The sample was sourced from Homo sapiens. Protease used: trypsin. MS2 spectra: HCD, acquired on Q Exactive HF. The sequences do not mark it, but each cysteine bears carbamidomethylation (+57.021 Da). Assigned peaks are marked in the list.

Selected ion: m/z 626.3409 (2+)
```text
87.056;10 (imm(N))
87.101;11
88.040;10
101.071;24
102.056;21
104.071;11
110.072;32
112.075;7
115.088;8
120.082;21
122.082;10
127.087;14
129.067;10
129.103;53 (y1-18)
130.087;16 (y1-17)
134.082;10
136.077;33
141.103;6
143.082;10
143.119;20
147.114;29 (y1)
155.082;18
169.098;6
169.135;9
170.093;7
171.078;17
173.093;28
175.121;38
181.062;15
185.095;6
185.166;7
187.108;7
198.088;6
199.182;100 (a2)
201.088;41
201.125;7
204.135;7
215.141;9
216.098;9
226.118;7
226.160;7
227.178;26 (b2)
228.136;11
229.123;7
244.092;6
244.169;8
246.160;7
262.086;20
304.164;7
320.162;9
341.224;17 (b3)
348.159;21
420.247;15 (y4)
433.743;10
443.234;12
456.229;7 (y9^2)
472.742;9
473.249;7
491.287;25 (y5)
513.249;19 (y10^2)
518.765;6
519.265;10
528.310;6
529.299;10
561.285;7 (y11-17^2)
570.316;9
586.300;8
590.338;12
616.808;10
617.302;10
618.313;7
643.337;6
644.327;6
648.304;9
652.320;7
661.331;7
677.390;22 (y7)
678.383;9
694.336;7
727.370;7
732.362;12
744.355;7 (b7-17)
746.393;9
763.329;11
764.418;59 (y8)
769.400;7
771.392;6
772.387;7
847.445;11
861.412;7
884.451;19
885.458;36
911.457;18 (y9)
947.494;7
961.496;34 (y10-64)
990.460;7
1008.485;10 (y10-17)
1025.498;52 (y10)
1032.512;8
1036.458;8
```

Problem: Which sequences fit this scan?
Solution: IINM(+15.99)SSVASSVK (prob. 0.99)

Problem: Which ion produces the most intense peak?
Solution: It is a2 at m/z 199.182: the first 2 residues (II), charge 1+, minus CO.

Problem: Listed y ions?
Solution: y1, y4, y5, y7, y8, y9 and y10.

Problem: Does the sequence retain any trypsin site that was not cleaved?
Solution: Missed cleavages: none.